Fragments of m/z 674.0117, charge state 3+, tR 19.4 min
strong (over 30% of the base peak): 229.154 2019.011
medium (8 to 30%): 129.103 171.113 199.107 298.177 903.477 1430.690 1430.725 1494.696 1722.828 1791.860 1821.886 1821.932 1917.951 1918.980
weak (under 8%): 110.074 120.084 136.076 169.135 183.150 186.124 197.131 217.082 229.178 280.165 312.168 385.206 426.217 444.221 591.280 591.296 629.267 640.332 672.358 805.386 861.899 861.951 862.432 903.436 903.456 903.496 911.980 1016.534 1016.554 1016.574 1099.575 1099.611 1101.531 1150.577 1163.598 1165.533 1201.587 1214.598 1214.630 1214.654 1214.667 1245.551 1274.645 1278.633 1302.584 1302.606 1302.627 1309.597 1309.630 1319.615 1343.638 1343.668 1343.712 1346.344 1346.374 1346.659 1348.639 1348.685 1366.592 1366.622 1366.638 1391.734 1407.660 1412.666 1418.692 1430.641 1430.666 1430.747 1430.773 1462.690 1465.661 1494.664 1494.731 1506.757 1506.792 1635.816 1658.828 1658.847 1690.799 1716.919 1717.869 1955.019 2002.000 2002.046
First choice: TPVSEDM(ox)LGRVFNGSGKPI (confident, 99%)
Mods: oxidation on M7 | Elemental formula: C87H142N24O29S | Precursor error: +1.9 ppm | Share of listed intensity explained: 29% | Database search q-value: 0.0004 | Measured neutral mass: 2019.013 Da
Peak annotations: 229.154 y2; 672.358 y7; 1391.734 y13; 1506.757 y14; 1635.816 y15; 1722.828 y16; 1821.932 y17; 1918.980 y18; 199.107 b2; 298.177 b3; 385.206 b4; 629.267 b6; 1201.587 b11; 1348.639 b12; 1462.690 b13; 1791.860 b17; 1658.847 y16-CH4SO; 280.165 b3-H2O; 171.113 a2

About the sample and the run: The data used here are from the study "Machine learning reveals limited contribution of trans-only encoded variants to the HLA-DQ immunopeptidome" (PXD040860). Organism: Homo sapiens. Experimental condition: run type: fraction series; strain: IHW09090; material: HLA-homozygous B lymphoblastoid cells; medium: RPMI with 15% fetal bovine serum and sodium pyruvate; extract: HLA-DQ-bound peptides (SPVL3 antibody affinity eluate); fraction: RP-HPLC fraction 23. The peptides went into the measurement without being digested by a protease. MS instrument: TripleTOF 5600.